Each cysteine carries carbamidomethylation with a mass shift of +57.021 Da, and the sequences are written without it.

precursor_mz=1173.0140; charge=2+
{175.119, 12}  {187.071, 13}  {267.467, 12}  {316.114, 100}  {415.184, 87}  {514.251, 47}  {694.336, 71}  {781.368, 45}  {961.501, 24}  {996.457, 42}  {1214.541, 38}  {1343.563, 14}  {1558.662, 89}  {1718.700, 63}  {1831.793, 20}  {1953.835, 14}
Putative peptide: DAEVVLCGGTESMSQSPYCVR [0.99]
PTMs: only the fixed ones
Calculated mass: 2344.0134 Da
Precursor error: +0.0 ppm
Share of listed intensity explained: 93%
From protein: 3-ketoacyl-CoA thiolase, mitochondrial (Acaa2, Q8BWT1)
Ion assignments: [(175.119, "y1"), (694.336, "y5"), (781.368, "y6"), (996.457, "y8"), (1214.541, "y10"), (1343.563, "y11"), (1558.662, "y14"), (1718.700, "y15"), (1831.793, "y16"), (187.071, "b2"), (316.114, "b3"), (415.184, "b4"), (514.251, "b5")]

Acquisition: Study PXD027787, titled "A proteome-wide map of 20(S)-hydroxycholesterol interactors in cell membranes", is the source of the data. The sample was prepared from Mus musculus. Recorded for this sample: strain: NIH3T3; material: cell lysate; extract: biotinylated 20(S)-hydroxycholesterol probe pulldown. Protease: trypsin. MS/MS fragmentation: HCD.